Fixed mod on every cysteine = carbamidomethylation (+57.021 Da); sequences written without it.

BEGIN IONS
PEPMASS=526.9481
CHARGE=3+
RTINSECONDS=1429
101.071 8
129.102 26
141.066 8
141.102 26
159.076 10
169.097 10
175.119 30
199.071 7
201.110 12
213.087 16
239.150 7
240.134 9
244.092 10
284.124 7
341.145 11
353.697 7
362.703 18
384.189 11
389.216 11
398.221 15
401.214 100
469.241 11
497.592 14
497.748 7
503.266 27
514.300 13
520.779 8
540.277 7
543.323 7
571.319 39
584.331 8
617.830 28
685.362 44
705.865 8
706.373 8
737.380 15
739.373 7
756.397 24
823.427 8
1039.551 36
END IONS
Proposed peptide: APDQKPSVANGLPER (near certain, 99%)
Modifications: none; Explained intensity: 71%; Cleavages seen: 11 of 14; Neutral mass: 1577.822 Da; Order not fixed by the main ion series: P6-V8, P13-E14
Assignments: 175.119 is y1; 401.214 is y3; 201.110 is y3 2+; 514.300 is y4; 571.319 is y5; 685.362 is y6; 756.397 is y7; 1039.551 is y10; 584.331 is y11 2+; 705.865 is y13 2+; 503.266 is y14 3+; 169.097 is b2; 284.124 is b3; 540.277 is b5; 823.427 is b8; 384.189 is y3-NH3; 739.373 is y7-NH3; 141.102 is a2; 213.087 is int PD; 244.092 is int DQ; 341.145 is int PDQ; 469.241 is int PDQK; 101.071 is immonium Q; 706.373 is y13 2+ M+1

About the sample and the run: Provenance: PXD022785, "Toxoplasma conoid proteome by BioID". Sampled organism(s): Toxoplasma gondii RH. Conditions of this sample: strain: RH Δku80 TATi; material: tachyzoites; treatment: biotin; dose: 150 µM; time: 24 h; medium: ED1 medium in human foreskin fibroblasts; extract: streptavidin pulldown. Digestion was done with trypsin. For these measurements the instrument was Q Exactive.